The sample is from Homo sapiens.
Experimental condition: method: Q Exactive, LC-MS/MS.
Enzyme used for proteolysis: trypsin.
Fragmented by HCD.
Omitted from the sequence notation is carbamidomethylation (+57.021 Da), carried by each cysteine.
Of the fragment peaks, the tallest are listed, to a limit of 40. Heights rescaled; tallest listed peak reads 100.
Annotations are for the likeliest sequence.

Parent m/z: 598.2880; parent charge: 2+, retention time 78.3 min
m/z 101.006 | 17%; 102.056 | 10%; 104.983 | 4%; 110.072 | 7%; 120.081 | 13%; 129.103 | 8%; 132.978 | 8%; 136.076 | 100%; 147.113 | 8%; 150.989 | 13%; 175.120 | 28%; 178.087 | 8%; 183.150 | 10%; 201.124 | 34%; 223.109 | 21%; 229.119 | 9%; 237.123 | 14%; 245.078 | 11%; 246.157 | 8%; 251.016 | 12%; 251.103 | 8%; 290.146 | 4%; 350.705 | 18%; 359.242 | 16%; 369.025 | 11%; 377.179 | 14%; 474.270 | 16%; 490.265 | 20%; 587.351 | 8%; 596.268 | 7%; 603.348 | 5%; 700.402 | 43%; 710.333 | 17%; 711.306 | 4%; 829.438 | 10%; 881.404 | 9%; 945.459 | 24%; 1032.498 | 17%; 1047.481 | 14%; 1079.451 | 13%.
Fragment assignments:
175.120 y1
246.157 y2
359.242 y3
474.270 y4
587.351 y5
945.459 y8
1032.498 y9
251.103 b2
223.109 a2
102.056 Imm-E
136.076 Imm-Y
Proposed peptides:
  YSN[Deamidated]ENLDLAR (confidence 65%)
  YSNEN[Deamidated]LDLAR (confidence 30%)
Taxon: Homo sapiens
Neutral mass: 1194.561 Da